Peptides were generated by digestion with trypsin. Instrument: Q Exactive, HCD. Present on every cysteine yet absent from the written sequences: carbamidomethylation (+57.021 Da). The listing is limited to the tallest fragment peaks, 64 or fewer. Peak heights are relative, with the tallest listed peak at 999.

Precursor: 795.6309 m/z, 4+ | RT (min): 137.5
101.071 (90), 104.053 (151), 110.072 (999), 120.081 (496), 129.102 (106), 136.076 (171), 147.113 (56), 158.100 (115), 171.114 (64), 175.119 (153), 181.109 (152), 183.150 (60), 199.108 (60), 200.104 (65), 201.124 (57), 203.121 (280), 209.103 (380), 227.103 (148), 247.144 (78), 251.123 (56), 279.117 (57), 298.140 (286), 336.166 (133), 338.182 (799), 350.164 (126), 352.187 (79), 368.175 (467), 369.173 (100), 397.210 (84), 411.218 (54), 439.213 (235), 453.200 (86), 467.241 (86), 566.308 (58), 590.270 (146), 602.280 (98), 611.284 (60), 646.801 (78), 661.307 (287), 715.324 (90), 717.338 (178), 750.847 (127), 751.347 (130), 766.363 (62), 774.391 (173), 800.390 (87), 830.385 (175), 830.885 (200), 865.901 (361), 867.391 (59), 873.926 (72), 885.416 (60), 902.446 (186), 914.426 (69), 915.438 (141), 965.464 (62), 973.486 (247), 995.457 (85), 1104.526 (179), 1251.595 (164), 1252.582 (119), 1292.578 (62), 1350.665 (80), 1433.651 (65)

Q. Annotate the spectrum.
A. 101.07 is imm Q; 104.05 is imm M; 110.07 is imm H; 120.08 is imm F; 136.08 is imm Y; 171.11 is internal-AV; 175.12 is y1; 181.11 is internal-HA-CO; 199.11 is internal-PE-CO; 200.10 is internal-AQ; 203.12 is a2; 209.10 is internal-HA; 227.10 is internal-PE; 247.14 is internal-VF; 251.12 is internal-FM-CO; 279.12 is internal-FM; 298.14 is internal-PEA; 338.18 is y2; 350.16 is b3-H2O; 368.18 is b3; 397.21 is internal-PEAV; 411.22 is a4; 439.21 is b4; 467.24 is b8++; 590.27 is y4; 661.31 is y5; 717.34 is b13++; 774.39 is y6; 830.39 is b15++; 830.89 is b15++ M+1; 865.90 is b16++; 885.42 is y7-NH3; 902.45 is y7; 915.44 is b17++; 973.49 is y8; 1104.53 is y9; 1251.60 is y10; 1350.67 is y11; 1433.65 is b13

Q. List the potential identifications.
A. MVHAPIFHVNGDDPEAVVFMAQLAHDYR
Certainty: very high, 99%

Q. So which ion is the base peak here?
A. The identity of the m/z 110.072 peak is imm H: the immonium ion of histidine.

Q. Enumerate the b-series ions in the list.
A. b3, b4, b8, b13, b15, b16 and b17.

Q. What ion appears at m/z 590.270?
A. m/z 590.270 is y4: the last 4 residues (HDYR), charge 1+.

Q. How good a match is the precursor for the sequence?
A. Computed m/z 795.6352, giving -5.4 ppm error.